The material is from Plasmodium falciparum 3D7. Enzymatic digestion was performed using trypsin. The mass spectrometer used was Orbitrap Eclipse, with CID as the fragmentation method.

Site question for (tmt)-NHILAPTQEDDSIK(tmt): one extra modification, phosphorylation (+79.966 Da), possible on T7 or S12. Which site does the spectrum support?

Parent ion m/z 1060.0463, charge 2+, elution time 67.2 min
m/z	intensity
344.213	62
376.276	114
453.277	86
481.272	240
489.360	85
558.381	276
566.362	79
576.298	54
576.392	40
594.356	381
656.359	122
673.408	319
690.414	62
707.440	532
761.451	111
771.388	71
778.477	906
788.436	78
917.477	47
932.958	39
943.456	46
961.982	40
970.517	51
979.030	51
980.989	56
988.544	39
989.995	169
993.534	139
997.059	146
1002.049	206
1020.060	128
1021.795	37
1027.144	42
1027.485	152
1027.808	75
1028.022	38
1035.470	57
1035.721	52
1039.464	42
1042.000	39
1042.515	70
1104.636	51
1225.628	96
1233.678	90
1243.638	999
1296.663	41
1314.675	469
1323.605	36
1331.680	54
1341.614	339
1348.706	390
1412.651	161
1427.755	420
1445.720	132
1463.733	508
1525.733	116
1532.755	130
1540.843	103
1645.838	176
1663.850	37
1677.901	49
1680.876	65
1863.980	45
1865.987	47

(tmt)-NHILAPTQEDDS(ph)IK(tmt), with S12 as the site. When tested against y3 at 656.359, b10 at 1348.706 and b11 at 1463.733, the placement at S12 holds and the placement at T7 does not.

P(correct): 0.99
Peaks accounted for: 344.213 -> b1 | 376.276 -> y1 | 453.277 -> a2 | 481.272 -> b2 | 489.360 -> y2 | 558.381 -> y3-H3PO4 | 566.362 -> a3 | 594.356 -> b3 | 656.359 -> y3 | 673.408 -> y4-H3PO4 | 690.414 -> b4-NH3 | 707.440 -> b4 | 761.451 -> b5-NH3 | 771.388 -> y4 | 778.477 -> b5 | 788.436 -> y5-H3PO4 | 917.477 -> y6-H3PO4 | 1104.636 -> b8 | 1233.678 -> b9 | 1243.638 -> y9-H3PO4 | 1314.675 -> y10-H3PO4 | 1323.605 -> y9-H2O | 1331.680 -> b10-NH3 | 1341.614 -> y9 | 1348.706 -> b10 | 1412.651 -> y10 | 1427.755 -> y11-H3PO4 | 1445.720 -> b11-H2O | 1463.733 -> b11 | 1525.733 -> y11 | 1532.755 -> b12-H3PO4 | 1540.843 -> y12-H3PO4 | 1645.838 -> b13-H3PO4 | 1677.901 -> y13-H3PO4